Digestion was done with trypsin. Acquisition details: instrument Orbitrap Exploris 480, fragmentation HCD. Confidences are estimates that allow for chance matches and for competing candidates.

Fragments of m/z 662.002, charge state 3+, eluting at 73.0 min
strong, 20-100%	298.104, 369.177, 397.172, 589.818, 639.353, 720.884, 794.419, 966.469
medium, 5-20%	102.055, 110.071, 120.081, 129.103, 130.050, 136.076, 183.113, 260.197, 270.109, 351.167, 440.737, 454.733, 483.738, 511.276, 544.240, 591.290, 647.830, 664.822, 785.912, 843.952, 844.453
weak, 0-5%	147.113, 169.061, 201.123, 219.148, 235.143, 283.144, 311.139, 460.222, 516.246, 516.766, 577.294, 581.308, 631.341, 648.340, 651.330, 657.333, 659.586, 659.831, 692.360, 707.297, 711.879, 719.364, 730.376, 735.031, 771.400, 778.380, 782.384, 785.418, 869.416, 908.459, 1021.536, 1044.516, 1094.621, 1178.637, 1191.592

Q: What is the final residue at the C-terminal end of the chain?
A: Residue: lysine (K).

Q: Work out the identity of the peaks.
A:
mz,ion
147.113,y_1 +K
260.197,y_2 +L
1178.637,y_10
589.818,y_10++
639.353,y_11++ +V
720.884,y_12++ +Y
794.419,y_13++ +F
843.952,y_14++ +V
169.061,b_2 +(pyro)-QG
298.104,b_3 +E
397.172,b_4 +V
544.240,b_5 +F
707.297,b_6 +Y
129.103,y_1-H2O
581.308,y_10-NH3++
711.879,y_12-H2O++
785.418,y_13-H2O++
785.912,y_13-NH3++
270.109,a_3
369.177,a_4
516.246,a_5
283.144,int FY-CO
311.139,int FY
102.055,imm. E
110.071,imm. H
120.081,imm. F
136.076,imm. Y
844.453,y_14++ iso1

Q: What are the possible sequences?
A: (pyro)-QGEVFYVPRDENLGHLK
Estimated confidence: 0.99

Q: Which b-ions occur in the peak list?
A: b2, b3, b4, b5 and b6.